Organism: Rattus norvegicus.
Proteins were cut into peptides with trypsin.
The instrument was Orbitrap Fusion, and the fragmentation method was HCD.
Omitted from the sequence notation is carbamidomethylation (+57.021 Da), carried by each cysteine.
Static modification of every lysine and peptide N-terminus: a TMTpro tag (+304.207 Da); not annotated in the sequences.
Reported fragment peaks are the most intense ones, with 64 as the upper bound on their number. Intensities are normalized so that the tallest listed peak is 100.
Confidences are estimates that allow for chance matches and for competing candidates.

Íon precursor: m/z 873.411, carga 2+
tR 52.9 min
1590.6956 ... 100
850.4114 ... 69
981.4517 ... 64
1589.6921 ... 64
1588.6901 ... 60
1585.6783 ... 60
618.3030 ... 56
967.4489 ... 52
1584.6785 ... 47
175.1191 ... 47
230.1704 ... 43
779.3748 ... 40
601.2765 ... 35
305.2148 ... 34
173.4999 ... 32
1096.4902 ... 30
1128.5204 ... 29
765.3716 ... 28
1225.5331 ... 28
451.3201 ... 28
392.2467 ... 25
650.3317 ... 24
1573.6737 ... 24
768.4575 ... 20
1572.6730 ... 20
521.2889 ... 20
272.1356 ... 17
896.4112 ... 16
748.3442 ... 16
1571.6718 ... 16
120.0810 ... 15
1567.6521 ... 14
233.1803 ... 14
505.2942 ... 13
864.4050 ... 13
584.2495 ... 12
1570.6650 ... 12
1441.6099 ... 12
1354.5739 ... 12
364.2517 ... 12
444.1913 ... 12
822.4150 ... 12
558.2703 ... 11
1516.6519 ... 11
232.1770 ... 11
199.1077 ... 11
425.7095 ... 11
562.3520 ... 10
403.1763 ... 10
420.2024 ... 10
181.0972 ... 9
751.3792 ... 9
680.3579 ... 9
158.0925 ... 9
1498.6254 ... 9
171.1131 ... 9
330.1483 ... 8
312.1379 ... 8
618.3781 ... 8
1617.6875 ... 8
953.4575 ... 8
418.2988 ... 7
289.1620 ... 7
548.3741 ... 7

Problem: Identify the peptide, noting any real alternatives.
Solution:
- SEEEAMFPTMNR [99%]

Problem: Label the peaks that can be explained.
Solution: b5+ = 850.4114; b6+ = 981.4517; y5+ = 618.3030; y8+ = 967.4489; y1+ = 175.1191; b4+ = 779.3748; y5-NH3+ = 601.2765; intact tag = 305.2148; y9+ = 1096.4902; b7+ = 1128.5204; y6+ = 765.3716; y10+ = 1225.5331; b1+ = 392.2467; b3+ = 650.3317; b2+ = 521.2889; y2-NH3+ = 272.1356; y7+ = 896.4112; y6-NH3+ = 748.3442; Imm-F = 120.0810; precursor-H2O++ = 864.4050; y11+ = 1354.5739; a1+ = 364.2517; internal-PTMN = 444.1913; a5+ = 822.4150; internal-PT = 199.1077; y3-NH3+ = 403.1763; y3+ = 420.2024; internal-PT-H2O = 181.0972; a4+ = 751.3792; y1-NH3+ = 158.0925; internal-PT-CO = 171.1131; internal-PTM = 330.1483; internal-PTM-H2O = 312.1379; a6+ = 953.4575; y2+ = 289.1620

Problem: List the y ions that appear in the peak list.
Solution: y1, y2, y3, y5, y6, y7, y8, y9, y10 and y11.

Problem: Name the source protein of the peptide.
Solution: Protein kinase C delta type (Prkcd, P09215), residues 133 to 144.

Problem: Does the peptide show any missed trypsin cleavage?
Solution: No missed cleavages.